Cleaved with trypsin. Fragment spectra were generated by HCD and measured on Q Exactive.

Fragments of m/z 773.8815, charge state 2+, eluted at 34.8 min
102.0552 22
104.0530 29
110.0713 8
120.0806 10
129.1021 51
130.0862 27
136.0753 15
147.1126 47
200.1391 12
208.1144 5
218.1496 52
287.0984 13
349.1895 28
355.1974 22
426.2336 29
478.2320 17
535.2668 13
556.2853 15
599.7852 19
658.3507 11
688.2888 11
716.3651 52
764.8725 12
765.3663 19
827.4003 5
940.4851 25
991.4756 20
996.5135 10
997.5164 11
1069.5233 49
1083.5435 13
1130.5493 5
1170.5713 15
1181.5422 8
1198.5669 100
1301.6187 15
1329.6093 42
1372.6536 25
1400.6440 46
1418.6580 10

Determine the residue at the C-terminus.
That is lysine (K).

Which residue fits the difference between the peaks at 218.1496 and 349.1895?
The gap comes to 131.0399. The residue that fits is methionine (M), residue mass 131.0405.

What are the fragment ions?
y1 +K (147.1126); y2 +A (218.1496); y3 +M (349.1895); y4 +Q[Deamidated] (478.2320); y9 (991.4756); y13 2+ (716.3651); b3 +DNG (287.0984); b5 +IR (556.2853); b8 +PSS (827.4003); b9 +L (940.4851); b10 +E (1069.5233); b10 2+ (535.2668); b11 +Q[Deamidated] (1198.5669); b11 2+ (599.7852); b12 +M (1329.6093); b13 +A (1400.6440); y1-H2O (129.1021); y1-NH3 (130.0862); y2-H2O (200.1391); y10-NH3 (1130.5493); b11-NH3 (1181.5422); a11 (1170.5713); a12 (1301.6187); a13 (1372.6536); precursor-H2O 2+ (764.8725); precursor-NH3 2+ (765.3663); E immonium (102.0552); M immonium (104.0530)

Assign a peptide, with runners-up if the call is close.
DNGIRPSSLEQ[Deamidated]MAK (0.99)